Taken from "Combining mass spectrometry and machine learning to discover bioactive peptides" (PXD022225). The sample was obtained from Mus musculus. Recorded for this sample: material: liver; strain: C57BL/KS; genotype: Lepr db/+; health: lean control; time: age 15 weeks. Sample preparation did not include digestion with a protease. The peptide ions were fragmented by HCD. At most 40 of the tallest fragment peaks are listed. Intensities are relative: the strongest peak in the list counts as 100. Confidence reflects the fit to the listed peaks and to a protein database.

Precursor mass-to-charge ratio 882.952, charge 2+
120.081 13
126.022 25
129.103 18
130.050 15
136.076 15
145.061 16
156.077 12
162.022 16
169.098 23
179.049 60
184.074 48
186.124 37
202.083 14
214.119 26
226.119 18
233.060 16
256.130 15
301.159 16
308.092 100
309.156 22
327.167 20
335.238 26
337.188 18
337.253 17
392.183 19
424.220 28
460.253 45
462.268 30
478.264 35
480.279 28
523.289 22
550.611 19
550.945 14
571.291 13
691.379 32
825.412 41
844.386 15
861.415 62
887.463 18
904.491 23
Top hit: NVPAPASPAVPQTLMNSA, probability 60%
Measured neutral mass: 1763.889 Da
Fragment assignments:
120.081 13 = none
126.022 25 = none
129.103 18 = none
130.050 15 = none
136.076 15 = none
145.061 16 = none
156.077 12 = none
162.022 16 = none
169.098 23 = none
179.049 60 = none
184.074 48 = none
186.124 37 = a2
202.083 14 = none
214.119 26 = b2
226.119 18 = none
233.060 16 = none
256.130 15 = none
301.159 16 = none
308.092 100 = none
309.156 22 = none
327.167 20 = none
335.238 26 = none
337.188 18 = none
337.253 17 = none
392.183 19 = none
424.220 28 = none
460.253 45 = none
462.268 30 = none
478.264 35 = none
480.279 28 = none
523.289 22 = none
550.611 19 = none
550.945 14 = none
571.291 13 = none
691.379 32 = none
825.412 41 = none
844.386 15 = y8-NH3
861.415 62 = y8
887.463 18 = b10-NH3
904.491 23 = b10